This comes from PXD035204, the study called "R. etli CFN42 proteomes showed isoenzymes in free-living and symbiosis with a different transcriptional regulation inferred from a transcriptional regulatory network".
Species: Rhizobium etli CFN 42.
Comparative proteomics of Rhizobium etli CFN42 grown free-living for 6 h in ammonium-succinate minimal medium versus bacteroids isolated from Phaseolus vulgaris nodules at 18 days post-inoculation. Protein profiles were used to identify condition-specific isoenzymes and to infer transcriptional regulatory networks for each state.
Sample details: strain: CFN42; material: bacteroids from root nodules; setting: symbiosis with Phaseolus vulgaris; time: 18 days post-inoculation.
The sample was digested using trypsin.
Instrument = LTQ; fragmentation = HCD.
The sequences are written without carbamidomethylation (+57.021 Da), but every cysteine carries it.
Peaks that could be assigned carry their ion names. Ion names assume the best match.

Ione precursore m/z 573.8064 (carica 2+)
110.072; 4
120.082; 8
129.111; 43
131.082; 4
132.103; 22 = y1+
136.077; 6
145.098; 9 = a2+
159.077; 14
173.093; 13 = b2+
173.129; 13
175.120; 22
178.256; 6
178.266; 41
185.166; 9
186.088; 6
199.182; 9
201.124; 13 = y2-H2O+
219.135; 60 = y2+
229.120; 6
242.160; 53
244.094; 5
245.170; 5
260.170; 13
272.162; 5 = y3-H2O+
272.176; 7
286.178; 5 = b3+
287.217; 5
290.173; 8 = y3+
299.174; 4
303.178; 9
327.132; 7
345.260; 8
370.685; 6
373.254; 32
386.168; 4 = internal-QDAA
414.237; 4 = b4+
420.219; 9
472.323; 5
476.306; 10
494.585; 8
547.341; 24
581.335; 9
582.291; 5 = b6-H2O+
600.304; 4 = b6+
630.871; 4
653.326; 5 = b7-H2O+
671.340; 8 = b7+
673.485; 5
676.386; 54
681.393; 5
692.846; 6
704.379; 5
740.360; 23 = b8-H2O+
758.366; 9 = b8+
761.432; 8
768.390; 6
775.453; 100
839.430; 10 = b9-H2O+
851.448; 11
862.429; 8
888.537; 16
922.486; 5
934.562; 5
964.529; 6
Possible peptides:
1. TALQDAASVASL 99%
Mods: none; Formula: C48H83N13O19; Monoisotopic mass: 1145.5928 Da; Cleavages seen: 9 of 11; Taxon: Rhizobium etli; Peptide ends: one end was not made by the enzyme; Order not fixed by the main ion series: T1-A2, D5-A6